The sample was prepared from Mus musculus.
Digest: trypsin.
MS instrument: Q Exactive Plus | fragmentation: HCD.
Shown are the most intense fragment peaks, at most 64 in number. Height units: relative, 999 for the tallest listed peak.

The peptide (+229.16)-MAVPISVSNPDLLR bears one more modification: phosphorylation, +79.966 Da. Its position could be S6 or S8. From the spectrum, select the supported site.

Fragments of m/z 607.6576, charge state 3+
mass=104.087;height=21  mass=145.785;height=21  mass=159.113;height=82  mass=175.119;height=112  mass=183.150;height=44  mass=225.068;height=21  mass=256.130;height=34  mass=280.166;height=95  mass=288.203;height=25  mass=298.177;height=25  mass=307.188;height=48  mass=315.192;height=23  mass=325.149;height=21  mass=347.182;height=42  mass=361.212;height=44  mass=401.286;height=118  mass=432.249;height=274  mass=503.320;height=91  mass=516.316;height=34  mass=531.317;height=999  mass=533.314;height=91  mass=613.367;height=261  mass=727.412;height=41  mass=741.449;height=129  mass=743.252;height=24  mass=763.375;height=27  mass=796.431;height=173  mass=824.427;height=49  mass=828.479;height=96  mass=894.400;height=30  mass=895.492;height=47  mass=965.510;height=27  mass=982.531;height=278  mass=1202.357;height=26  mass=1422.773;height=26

The site is S8, and the peptide is written (+229.16)-MAVPISVS(+79.97)NPDLLR. b6 at 828.479 and y7 at 894.400 can be explained by S8 but not by S6.

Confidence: 0.99
Peaks accounted for:
- 175.12: y1
- 280.17: int PIS-H2O
- 288.20: y2
- 298.18: int PIS
- 307.19: y5++
- 361.21: b1
- 401.29: y3
- 432.25: b2
- 503.32: a3
- 516.32: y4
- 531.32: b3
- 613.37: y5
- 727.41: y6
- 741.45: b5
- 796.43: y7-H3PO4
- 828.48: b6
- 894.40: y7
- 895.49: y8-H3PO4
- 982.53: y9-H3PO4